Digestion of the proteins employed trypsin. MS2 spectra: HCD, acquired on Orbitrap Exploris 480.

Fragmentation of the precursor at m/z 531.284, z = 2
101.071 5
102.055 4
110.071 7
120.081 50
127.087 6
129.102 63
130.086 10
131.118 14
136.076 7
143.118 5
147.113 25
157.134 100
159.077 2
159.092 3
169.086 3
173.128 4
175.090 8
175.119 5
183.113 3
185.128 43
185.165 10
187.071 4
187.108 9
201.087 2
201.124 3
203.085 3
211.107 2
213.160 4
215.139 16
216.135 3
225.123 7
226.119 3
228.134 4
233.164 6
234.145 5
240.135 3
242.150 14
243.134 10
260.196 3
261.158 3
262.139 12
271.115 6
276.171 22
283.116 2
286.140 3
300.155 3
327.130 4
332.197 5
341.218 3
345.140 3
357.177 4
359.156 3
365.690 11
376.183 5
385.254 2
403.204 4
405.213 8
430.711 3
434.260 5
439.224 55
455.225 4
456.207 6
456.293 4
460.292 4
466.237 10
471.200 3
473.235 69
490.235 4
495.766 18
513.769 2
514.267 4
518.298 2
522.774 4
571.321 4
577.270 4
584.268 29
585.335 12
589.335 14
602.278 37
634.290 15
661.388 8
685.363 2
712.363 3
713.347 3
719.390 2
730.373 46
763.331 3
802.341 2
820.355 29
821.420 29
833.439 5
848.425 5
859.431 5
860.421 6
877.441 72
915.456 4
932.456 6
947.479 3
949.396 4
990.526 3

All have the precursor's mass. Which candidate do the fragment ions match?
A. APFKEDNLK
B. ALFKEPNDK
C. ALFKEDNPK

Answer: B (ALFKEPNDK). Matches among the b and y ions: 5 for A, 16 for B and 14 for C.

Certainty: near certain
Marked peaks: 102.055 immonium E, 120.081 immonium F, 129.102 y1-H2O+, 130.086 y1-NH3+, 147.113 y1+, 157.134 a2+, 185.128 b2+, 233.164 internal LF-CO, 261.158 internal LF, 262.139 y2+, 276.171 internal FK, 327.130 internal PND, 332.197 b3+, 357.177 y6-NH3++, 359.156 y3-NH3+, 365.690 y6++, 376.183 y3+, 405.213 internal FKE, 430.711 y7-NH3++, 439.224 y7++, 455.225 y4-H2O+, 456.207 y4-NH3+, 460.292 b4+, 473.235 y4+, 495.766 y8++, 518.298 internal LFKE, 522.774 p-NH3++, 571.321 b5-H2O+, 584.268 y5-H2O+, 589.335 b5+, 602.278 y5+, 712.363 y6-H2O+, 713.347 y6-NH3+, 730.373 y6+, 859.431 y7-H2O+, 860.421 y7-NH3+, 877.441 y7+, 915.456 b8+, 990.526 y8+